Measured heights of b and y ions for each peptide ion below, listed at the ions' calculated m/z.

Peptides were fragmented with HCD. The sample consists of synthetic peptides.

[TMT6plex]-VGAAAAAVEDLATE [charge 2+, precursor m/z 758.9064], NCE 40
	148.0604 = 0.130 <y1>
	249.1081 = 0.200 <y2>
	329.2386 = 0.100 <b1>
	386.2601 = 0.050 <b2>
	457.2972 = 0.130 <b3>
	528.3343 = 0.250 <b4>
	599.3714 = 0.540 <b5>
	670.4086 = 0.710 <b6>
	741.4457 = 1.000 <b7>
	840.5141 = 0.140 <b8>
	969.5566 = 0.050 <b9>
	1084.5836 = 0.280 <b10>
	1197.6677 = 0.010 <b11>

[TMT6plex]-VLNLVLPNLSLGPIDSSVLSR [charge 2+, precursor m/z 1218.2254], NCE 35
	175.1190 = 0.054 <y1>
	262.1510 = 0.027 <y2>
	329.2386 = 0.324 <b1>
	375.2350 = 0.027 <y3>
	442.3227 = 0.216 <b2>
	474.3035 = 0.014 <y4>
	556.3656 = 0.419 <b3>
	561.3355 = 0.027 <y5>
	648.3675 = 0.608 <y6>
	669.4497 = 0.622 <b4>
	763.3945 = 0.041 <y7>
	768.5181 = 0.919 <b5>
	881.6022 = 0.811 <b6>
	973.5313 = 0.068 <y9>
	1030.5527 = 0.149 <y10>
	1092.6979 = 0.041 <b8>
	1143.6368 = 0.068 <y11>
	1205.7819 = 0.041 <b9>
	1230.6688 = 0.135 <y12>
	1292.8140 = 0.041 <b10>
	1343.7529 = 0.054 <y13>
	1405.8979 = 0.027 <b11>
	1457.7958 = 0.041 <y14>
	1462.9194 = 0.027 <b12>
	1554.8486 = 1.000 <y15>
	1667.9326 = 0.338 <y16>
	1767.0011 = 0.176 <y17>
	1788.0833 = 0.027 <b15>
	1880.0851 = 0.054 <y18>
	1994.1281 = 0.081 <y19>

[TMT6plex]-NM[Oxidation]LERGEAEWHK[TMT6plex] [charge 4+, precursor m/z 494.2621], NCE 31
	257.1710 = 0.750 <y2 2+>
	344.2131 = 0.050 <b1>
	350.2106 = 0.440 <y3 2+>
	376.2757 = 1.000 <y1>
	414.5578 = 0.030 <y8 3+>
	445.2418 = 0.020 <b5 2+>
	450.2505 = 0.040 <y5 2+>
	457.5720 = 0.020 <y9 3+>
	473.7525 = 0.070 <b6 2+>
	491.2485 = 0.070 <b2>
	495.2667 = 0.760 <y10 3+>
	513.3347 = 0.480 <y2>
	533.5909 = 0.030 <b11 3+>
	538.2738 = 0.090 <b7 2+>
	543.2825 = 0.060 <y7 2+>
	544.2785 = 0.020 <y11 3+>
	573.7924 = 0.120 <b8 2+>
	604.3326 = 0.020 <b3>
	638.3137 = 0.790 <b9 2+>
	685.8544 = 0.090 <y9 2+>
	731.3533 = 0.200 <b10 2+>
	733.3752 = 0.040 <b4>
	1275.6201 = 0.030 <b9>

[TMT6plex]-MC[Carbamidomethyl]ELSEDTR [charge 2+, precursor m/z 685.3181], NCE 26
	175.1190 = 0.040 <y1>
	276.1666 = 1.000 <y2>
	361.2107 = 0.040 <b1>
	391.1936 = 0.030 <y3>
	521.2413 = 0.020 <b2>
	607.2682 = 0.010 <y5>
	650.2839 = 0.050 <b3>
	720.3522 = 0.030 <y6>
	763.3680 = 0.040 <b4>
	850.4000 = 0.030 <b5>
	979.4426 = 0.040 <b6>
	1009.4255 = 0.040 <y8>
	1094.4696 = 0.720 <b7>
	1195.5172 = 0.020 <b8>

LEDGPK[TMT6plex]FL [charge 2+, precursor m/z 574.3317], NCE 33
	132.1019 = 0.100 <y1>
	243.1339 = 0.560 <b2>
	279.1703 = 0.330 <y2>
	358.1609 = 0.240 <b3>
	367.2441 = 0.260 <y4 2+>
	395.7549 = 0.090 <y5 2+>
	415.1823 = 0.050 <b4>
	435.2502 = 0.100 <b6 2+>
	453.2683 = 0.070 <y6 2+>
	508.7843 = 0.110 <b7 2+>
	517.7896 = 0.090 <y7 2+>
	636.4282 = 0.130 <y3>
	733.4810 = 0.520 <y4>
	790.5024 = 0.620 <y5>
	869.4930 = 0.060 <b6>
	905.5294 = 1.000 <y6>
	1016.5614 = 0.080 <b7>
	1034.5720 = 0.150 <y7>

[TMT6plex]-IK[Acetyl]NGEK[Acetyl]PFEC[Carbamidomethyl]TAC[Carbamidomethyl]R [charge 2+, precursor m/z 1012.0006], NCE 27
	175.1190 = 0.210 <y1>
	335.1496 = 0.050 <y2>
	343.2543 = 0.590 <b1>
	406.1867 = 0.090 <y3>
	507.2344 = 0.060 <y4>
	513.3598 = 0.390 <b2>
	627.4027 = 0.250 <b3>
	667.2650 = 0.320 <y5>
	684.4242 = 0.050 <b4>
	796.3076 = 0.080 <y6>
	813.4668 = 0.420 <b5>
	840.8771 = 0.060 <y13 2+>
	983.5723 = 1.000 <b6>
	1040.4288 = 0.700 <y8>
	1210.5343 = 0.260 <y9>
	1227.6935 = 0.060 <b8>
	1339.5769 = 0.070 <y10>
	1356.7361 = 0.170 <b9>
	1396.5984 = 0.160 <y11>
	1510.6414 = 0.170 <y12>
	1516.7667 = 0.040 <b10>
	1617.8145 = 0.040 <b11>
	1680.7468 = 0.180 <y13>

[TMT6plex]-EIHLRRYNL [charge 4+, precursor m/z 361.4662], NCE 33
	132.1019 = 0.040 <y1>
	305.1815 = 0.100 <b3 2+>
	324.5226 = 0.070 <y7 3+>
	345.5522 = 0.060 <b6 3+>
	359.2128 = 1.000 <b1>
	362.2173 = 0.050 <y8 3+>
	399.9066 = 0.050 <b7 3+>
	417.7509 = 0.360 <y6 2+>
	437.9210 = 0.260 <b8 3+>
	439.7741 = 0.020 <b5 2+>
	472.2969 = 0.290 <b2>
	486.2803 = 0.420 <y7 2+>
	542.8223 = 0.060 <y8 2+>
	609.3558 = 0.030 <b3>

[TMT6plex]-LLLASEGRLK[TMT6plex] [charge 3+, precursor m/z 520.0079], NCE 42
	323.2341 = 0.070 <y3 2+>
	343.2543 = 0.490 <b1>
	351.7448 = 0.670 <y4 2+>
	376.2757 = 1.000 <y1>
	416.2661 = 0.060 <y5 2+>
	456.3383 = 0.720 <b2>
	489.3598 = 0.580 <y2>
	495.3007 = 0.100 <y7 2+>
	535.3320 = 0.180 <b8 2+>
	551.8427 = 0.190 <y8 2+>
	569.4224 = 0.540 <b3>
	608.3848 = 0.410 <y9 2+>
	640.4595 = 0.390 <b4>
	727.4915 = 0.220 <b5>
	856.5341 = 0.140 <b6>
	913.5556 = 0.070 <b7>
	918.5570 = 0.070 <y6>
	989.5941 = 0.240 <y7>
	1102.6782 = 0.110 <y8>

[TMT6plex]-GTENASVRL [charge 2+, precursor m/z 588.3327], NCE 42
	132.1019 = 0.061 <y1>
	287.1917 = 0.242 <b1>
	288.2030 = 0.212 <y2>
	387.2714 = 0.121 <y3>
	388.2393 = 0.273 <b2>
	474.3035 = 0.121 <y4>
	517.2819 = 0.667 <b3>
	522.7854 = 0.455 <b8 2+>
	545.3406 = 0.151 <y5>
	631.3249 = 1.000 <b4>
	659.3835 = 0.303 <y6>
	702.3620 = 0.636 <b5>
	788.4261 = 0.121 <y7>
	789.3940 = 0.879 <b6>
	888.4624 = 0.212 <b7>
	889.4738 = 0.212 <y8>

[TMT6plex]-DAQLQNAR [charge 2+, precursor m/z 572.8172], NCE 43
	175.1190 = 0.640 <y1>
	246.1561 = 0.130 <y2>
	345.1971 = 0.390 <b1>
	360.1990 = 0.050 <y3>
	416.2343 = 0.220 <b2>
	488.2576 = 0.060 <y4>
	544.2928 = 1.000 <b3>
	601.3416 = 0.110 <y5>
	657.3769 = 0.270 <b4>
	729.4002 = 0.060 <y6>
	785.4355 = 0.130 <b5>
	800.4373 = 0.520 <y7>
	899.4784 = 0.060 <b6>

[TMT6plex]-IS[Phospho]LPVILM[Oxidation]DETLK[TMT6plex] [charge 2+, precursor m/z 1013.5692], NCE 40
	343.2543 = 0.710 <b1>
	376.2757 = 1.000 <y1>
	489.3598 = 0.390 <y2>
	510.2526 = 0.160 <b2>
	590.4075 = 0.320 <y3>
	623.3367 = 0.070 <b3>
	719.4501 = 0.470 <y4>
	819.4579 = 0.070 <b5>
	834.4770 = 0.100 <y5>
	1045.6260 = 0.020 <b7>
	1094.5964 = 0.030 <y7>
	1207.6805 = 0.020 <y8>
	1403.8018 = 0.040 <y10>

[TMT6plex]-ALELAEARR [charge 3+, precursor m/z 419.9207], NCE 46
	166.1137 = 0.010 <y2 2+>
	175.1190 = 0.800 <y1>
	201.6322 = 0.190 <y3 2+>
	301.2073 = 1.000 <b1>
	301.6721 = 0.030 <y5 2+>
	331.2201 = 0.010 <y2>
	358.2141 = 0.040 <y6 2+>
	402.2572 = 0.040 <y3>
	414.2914 = 0.680 <b2>
	422.7354 = 0.010 <y7 2+>
	531.2997 = 0.020 <y4>
	543.3340 = 0.630 <b3>
	602.3369 = 0.040 <y5>
	656.4180 = 0.080 <b4>
	715.4210 = 0.020 <y6>
	727.4551 = 0.020 <b5>